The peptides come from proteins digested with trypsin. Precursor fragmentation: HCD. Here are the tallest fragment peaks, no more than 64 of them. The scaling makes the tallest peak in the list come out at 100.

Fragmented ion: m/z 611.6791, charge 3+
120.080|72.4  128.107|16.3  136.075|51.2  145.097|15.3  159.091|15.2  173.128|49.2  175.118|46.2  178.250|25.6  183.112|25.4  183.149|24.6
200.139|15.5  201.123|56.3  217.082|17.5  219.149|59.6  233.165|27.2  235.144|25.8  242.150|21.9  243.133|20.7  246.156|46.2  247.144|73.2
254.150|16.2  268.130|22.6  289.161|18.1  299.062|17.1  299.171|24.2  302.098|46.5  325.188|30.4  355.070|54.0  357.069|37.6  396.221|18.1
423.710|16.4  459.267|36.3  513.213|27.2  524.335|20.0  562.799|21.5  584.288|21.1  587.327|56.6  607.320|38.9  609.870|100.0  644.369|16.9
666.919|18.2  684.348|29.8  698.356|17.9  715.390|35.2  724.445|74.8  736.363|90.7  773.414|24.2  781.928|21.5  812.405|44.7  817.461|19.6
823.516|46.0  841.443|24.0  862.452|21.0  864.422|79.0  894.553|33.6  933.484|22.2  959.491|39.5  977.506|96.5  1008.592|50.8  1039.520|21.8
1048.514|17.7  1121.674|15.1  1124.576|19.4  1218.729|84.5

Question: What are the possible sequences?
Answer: {"VTADDLPLNAVSLHLVR": "confident"}

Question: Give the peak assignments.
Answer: 173.128 a2, 175.118 y1, 183.112 b2-H2O, 201.123 b2, 254.150 b3-H2O, 299.171 internal-LNA, 302.098 internal-ADD, 325.188 internal-PLN, 396.221 internal-PLNA, 524.335 y4, 609.870 y11(2+), 724.445 y6, 823.516 y7, 894.553 y8, 1008.592 y9, 1121.674 y10, 1218.729 y11

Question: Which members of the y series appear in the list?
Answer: y1, y4, y6, y7, y8, y9, y10 and y11.